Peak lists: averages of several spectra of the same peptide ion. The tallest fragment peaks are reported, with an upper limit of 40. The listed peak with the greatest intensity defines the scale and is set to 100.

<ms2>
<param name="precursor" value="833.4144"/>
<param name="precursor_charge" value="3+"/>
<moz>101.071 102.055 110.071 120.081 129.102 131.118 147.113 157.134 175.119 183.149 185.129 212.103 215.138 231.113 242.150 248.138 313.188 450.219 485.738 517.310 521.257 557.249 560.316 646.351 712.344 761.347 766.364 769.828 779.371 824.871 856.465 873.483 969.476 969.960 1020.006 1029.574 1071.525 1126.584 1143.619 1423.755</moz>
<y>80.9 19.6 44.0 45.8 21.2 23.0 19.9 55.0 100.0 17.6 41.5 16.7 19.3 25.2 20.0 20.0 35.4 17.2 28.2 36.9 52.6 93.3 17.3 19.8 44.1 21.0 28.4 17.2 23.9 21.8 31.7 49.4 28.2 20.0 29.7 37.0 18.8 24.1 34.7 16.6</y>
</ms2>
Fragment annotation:
* 175.119 = y1+
* 101.071 = immonium Q
* 157.134 = a2+
* 873.483 = y7+
* 120.081 = immonium F
* 712.344 = y12++
* 185.129 = b2+
* 1029.574 = y9+
* 517.310 = y4+
* 313.188 = b3+
* 1143.619 = y10+
* 856.465 = y7-NH3+
* 1020.006 = y18++
* 969.476 = y17++
* 1126.584 = y10-NH3+
* 761.347 = y13-NH3++
* 242.150 = LQ internal
* 646.351 = y5+
* 102.055 = immonium E
* 215.138 = TI internal
Peptide: LAQFTSLQADLENGVNLEQTIR with a potassium ion in place of a proton (+37.956 Da); the site is not settled
ID confidence: 99%
Protein match: Formate acetyltransferase 1 (pflB, P09373)

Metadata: Species: Escherichia coli. Fragmentation = HCD.